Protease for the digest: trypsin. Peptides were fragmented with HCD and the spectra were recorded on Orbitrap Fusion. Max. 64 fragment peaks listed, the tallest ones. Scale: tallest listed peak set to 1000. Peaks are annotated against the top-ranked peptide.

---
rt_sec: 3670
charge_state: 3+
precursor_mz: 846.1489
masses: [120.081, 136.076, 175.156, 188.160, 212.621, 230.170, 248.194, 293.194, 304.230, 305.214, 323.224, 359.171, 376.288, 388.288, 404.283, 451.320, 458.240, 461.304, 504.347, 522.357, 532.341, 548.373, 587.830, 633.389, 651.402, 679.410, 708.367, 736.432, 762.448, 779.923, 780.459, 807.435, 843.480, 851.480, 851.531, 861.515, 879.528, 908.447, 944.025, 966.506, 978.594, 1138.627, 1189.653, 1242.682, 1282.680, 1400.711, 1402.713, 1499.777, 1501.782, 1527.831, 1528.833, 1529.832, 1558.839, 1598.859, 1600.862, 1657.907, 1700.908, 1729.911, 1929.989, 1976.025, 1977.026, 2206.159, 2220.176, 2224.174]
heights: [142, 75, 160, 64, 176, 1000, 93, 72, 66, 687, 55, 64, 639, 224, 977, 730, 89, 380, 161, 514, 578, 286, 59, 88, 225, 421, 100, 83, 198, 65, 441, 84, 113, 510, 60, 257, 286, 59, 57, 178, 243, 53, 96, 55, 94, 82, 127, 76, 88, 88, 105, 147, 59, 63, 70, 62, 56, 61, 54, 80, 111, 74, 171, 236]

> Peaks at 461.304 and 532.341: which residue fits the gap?
They sit 71.037 apart, and that matches alanine (A) (residue mass 71.037).

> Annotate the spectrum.
120.081 = imm. F, 305.214 = cleaved tag, 376.288 = a1, 404.283 = b1, 451.320 = y1, 461.304 = b2, 504.347 = a3, 522.357 = y2, 532.341 = b3, 633.389 = y3-H2O, 651.402 = y3, 679.410 = b4, 708.367 = int(C(+57.02)K(+304.21)D), 762.448 = b5-H2O, 779.923 = y8^2, 780.459 = b5, 807.435 = int(VC(+57.02)K(+304.21)D), 843.480 = b10^2, 851.480 = y5, 851.531 = a6, 861.515 = b6-H2O, 879.528 = b6, 966.506 = y6, 978.594 = b7, 1138.627 = b8, 1558.839 = y8, 1657.907 = y9

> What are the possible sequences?
(+304.21)-VGAFTVVC(+57.02)K(+304.21)DAEEAK(+304.21), very strong